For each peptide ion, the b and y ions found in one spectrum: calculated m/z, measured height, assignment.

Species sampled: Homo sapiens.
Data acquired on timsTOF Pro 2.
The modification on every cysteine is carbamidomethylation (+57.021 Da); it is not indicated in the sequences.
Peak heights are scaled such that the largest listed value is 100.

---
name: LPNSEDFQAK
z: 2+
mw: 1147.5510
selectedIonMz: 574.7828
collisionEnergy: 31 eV
mz: [218.150, 608.304, 656.289, 737.346, 803.357, 824.378, 938.421, 1002.453, 1035.474]
intensity: [32, 52, 38, 36, 29, 100, 43, 30, 33]
ann: ["y2", "y5", "b6", "y6", "b7", "y7", "y8", "b9", "y9"]

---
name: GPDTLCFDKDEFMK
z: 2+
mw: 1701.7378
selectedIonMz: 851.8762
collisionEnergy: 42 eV
mz: [278.153, 425.222, 484.240, 554.264, 644.271, 669.291, 791.339, 797.386, 906.366, 912.413, 1059.482, 1149.488, 1278.531, 1425.599]
intensity: [83, 100, 62, 65, 69, 31, 48, 48, 82, 75, 50, 29, 56, 52]
ann: ["y2", "y3", "b5", "y4", "b6", "y5", "b7", "y6", "b8", "y7", "y8", "b10", "b11", "b12"]

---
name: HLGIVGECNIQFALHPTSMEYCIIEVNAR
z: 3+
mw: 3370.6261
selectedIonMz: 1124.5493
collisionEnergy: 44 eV
mz: [360.199, 421.256, 459.267, 520.324, 841.897, 974.509, 980.462, 1118.038, 1266.615, 1336.127]
intensity: [60, 100, 70, 48, 37, 54, 23, 32, 56, 73]
ann: ["y3", "b4", "y4", "b5", "y14(2+)", "y8", "b9", "b20(2+)", "y10", "b23(2+)"]

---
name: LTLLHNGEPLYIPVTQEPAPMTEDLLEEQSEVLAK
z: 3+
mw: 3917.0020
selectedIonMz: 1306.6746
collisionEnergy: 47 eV
mz: [646.377, 731.409, 774.436, 878.473, 895.496, 903.478, 916.453, 960.017, 1000.498, 1032.521, 1044.062, 1129.049, 1251.673, 1258.689, 1277.633, 1334.175, 1364.757, 1572.794]
intensity: [67, 93, 53, 52, 100, 14, 30, 62, 80, 68, 87, 81, 63, 72, 58, 62, 37, 59]
ann: ["y6", "b13(2+)", "y7", "b8", "b16(2+)", "y8", "y16(2+)", "b17(2+)", "y18(2+)", "y9", "b19(2+)", "y20(2+)", "b11", "y11", "y23(2+)", "y24(2+)", "b12", "b28(2+)"]

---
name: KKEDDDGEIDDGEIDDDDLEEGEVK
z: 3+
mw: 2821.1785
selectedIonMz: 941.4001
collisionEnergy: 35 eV
mz: [432.245, 501.267, 515.738, 561.288, 573.251, 616.294, 632.265, 659.276, 688.807, 690.330, 723.797, 731.321, 780.339, 781.839, 788.342, 803.415, 837.852, 839.352, 896.866, 917.385, 918.441, 1010.393, 1030.469, 1033.468, 1131.456, 1148.495, 1263.522, 1317.544, 1338.544, 1376.606]
intensity: [34, 46, 22, 60, 63, 19, 47, 100, 66, 36, 86, 21, 90, 32, 11, 28, 56, 66, 21, 55, 13, 35, 28, 4, 39, 4, 22, 26, 50, 30]
ann: ["y4", "b4", "b9(2+)", "y5", "b10(2+)", "b5", "y11(2+)", "b12(2+)", "y12(2+)", "y6", "b13(2+)", "b6", "b14(2+)", "y14(2+)", "b7", "y7", "b15(2+)", "y15(2+)", "y16(2+)", "b8", "y8", "b18(2+)", "b9", "y9", "b20(2+)", "y10", "y11", "b12", "b24(2+)", "y12"]